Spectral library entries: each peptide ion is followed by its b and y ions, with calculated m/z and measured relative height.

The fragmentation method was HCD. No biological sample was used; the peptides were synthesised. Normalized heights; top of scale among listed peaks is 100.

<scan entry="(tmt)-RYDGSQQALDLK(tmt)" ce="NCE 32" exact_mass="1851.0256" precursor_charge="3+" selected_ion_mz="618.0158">
<mass_to_charge>568.288 532.770 604.387 682.344 489.360 332.684 717.471 376.276 624.830 788.508 468.740 936.474 1188.679 664.362 738.886 1135.569 404.711 916.567 1064.532 808.415 1363.680 361.195 193.639 386.271 721.383 359.239 1044.625 1248.653</mass_to_charge>
<relInt>100 98 90 86 73 54 54 45 40 39 27 13 12 9 9 9 6 6 6 4 4 3 2 2 2 1 1 1</relInt>
<annotation>"b8²⁺" "b7²⁺" "y3" "b10²⁺" "y2" "b3²⁺" "y4" "y1" "b9²⁺" "y5" "b6²⁺" "b6" "y9" "b3" "b11²⁺" "b8" "b5²⁺" "y6" "b7" "b5" "b10" "b4²⁺" "b1²⁺" "b1" "b4" "y4²⁺" "y7" "b9"</annotation>
</scan>

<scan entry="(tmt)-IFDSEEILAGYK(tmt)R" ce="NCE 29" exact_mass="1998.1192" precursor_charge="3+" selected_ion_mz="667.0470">
<mass_to_charge>697.896 828.943 950.467 525.337 605.350 913.011 589.858 343.254 1063.551 755.409 821.424 823.499 752.462 175.119 490.323</mass_to_charge>
<relInt>100 81 46 45 45 29 28 21 20 17 15 11 8 6 4</relInt>
<annotation>"y10²⁺" "y12²⁺" "b6" "y7²⁺" "b3" "b12²⁺" "y8²⁺" "b1" "b7" "y11²⁺" "b5" "y5" "y4" "y1" "b2"</annotation>
</scan>

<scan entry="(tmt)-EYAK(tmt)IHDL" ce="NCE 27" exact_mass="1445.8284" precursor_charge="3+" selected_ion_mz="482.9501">
<mass_to_charge>532.331 475.789 600.861 384.188 247.129 497.272 522.276 658.374 132.102 359.213 544.819</mass_to_charge>
<relInt>100 44 22 15 9 2 2 2 1 1 1</relInt>
<annotation>"b5²⁺" "b4²⁺" "b6²⁺" "y3" "y2" "y4" "b2" "b7²⁺" "y1" "b1" "y7²⁺"</annotation>
</scan>

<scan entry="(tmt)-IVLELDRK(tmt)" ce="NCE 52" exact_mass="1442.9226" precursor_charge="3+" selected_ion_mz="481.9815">
<mass_to_charge>343.254 442.323 376.276 555.407 266.692 684.449 380.748 532.377 912.560 324.206</mass_to_charge>
<relInt>100 82 37 24 17 10 4 3 2 1</relInt>
<annotation>"b1" "b2" "y1" "b3" "y2²⁺" "b4" "y4²⁺" "y2" "b6" "y3²⁺"</annotation>
</scan>

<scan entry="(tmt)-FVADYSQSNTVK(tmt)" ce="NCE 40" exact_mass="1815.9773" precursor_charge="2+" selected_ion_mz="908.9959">
<mass_to_charge>377.239 662.371 376.276 476.307 475.344 547.344 825.434 576.392 777.467 912.466 690.435 1040.525 992.557 1155.621 905.525 1127.557 1241.600 1270.648 1341.685 1342.648 1440.753</mass_to_charge>
<relInt>100 89 62 47 22 22 15 14 11 10 8 6 5 5 3 3 3 2 2 2 1</relInt>
<annotation>"b1" "b4" "y1" "b2" "y2" "b3" "b5" "y3" "y5" "b6" "y4" "b7" "y7" "y8" "y6" "b8" "b9" "y9" "y10" "b10" "y11"</annotation>
</scan>